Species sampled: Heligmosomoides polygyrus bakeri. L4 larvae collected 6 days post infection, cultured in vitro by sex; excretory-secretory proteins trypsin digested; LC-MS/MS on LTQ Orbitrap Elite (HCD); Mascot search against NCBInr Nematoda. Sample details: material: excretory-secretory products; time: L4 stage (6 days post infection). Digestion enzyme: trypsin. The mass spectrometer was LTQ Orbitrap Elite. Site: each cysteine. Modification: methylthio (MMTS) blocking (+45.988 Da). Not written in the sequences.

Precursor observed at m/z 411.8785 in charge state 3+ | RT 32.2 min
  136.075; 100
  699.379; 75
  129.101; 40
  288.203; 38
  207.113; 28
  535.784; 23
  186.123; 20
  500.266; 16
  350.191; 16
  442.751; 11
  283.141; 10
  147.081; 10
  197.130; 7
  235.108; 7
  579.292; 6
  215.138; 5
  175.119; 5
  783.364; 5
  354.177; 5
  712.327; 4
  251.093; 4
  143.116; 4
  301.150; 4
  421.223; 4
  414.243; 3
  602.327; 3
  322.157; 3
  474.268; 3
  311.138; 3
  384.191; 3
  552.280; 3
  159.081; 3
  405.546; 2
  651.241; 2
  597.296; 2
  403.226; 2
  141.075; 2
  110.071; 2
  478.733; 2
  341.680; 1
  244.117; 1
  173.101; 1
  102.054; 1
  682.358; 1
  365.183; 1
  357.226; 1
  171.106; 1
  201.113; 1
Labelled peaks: y1 +R at 175.119 | y2 +I at 288.203 | y3 +D at 403.226 | y4 +A at 474.268 | y5 +Q at 602.327 | y6 +P at 699.379 | y6++ at 350.191 | y7++ +K at 414.243 | y8++ +G at 442.751 | y9++ +D at 500.266 | y10++ +A at 535.784 | b2 +YA at 235.108 | y6-NH3 at 682.358 | y6-NH3++ at 341.680 | a2 at 207.113 | internal-GK at 186.123 | internal-DGK at 301.150 | imm Y at 136.075
Rank 1: YADGKPQADIR, probability 0.99
Formula: C53H84N16O18; Error: -1.0 ppm; Matched intensity: 72%; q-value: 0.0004; Source protein: F-BAR domain-containing protein (HPBE_LOCUS9834, A0A3P7ZEG5); Residues: 299-309; Organism: Heligmosomoides polygyrus; Measured neutral mass: 1232.614 Da; Cleavage: one end was not made by the enzyme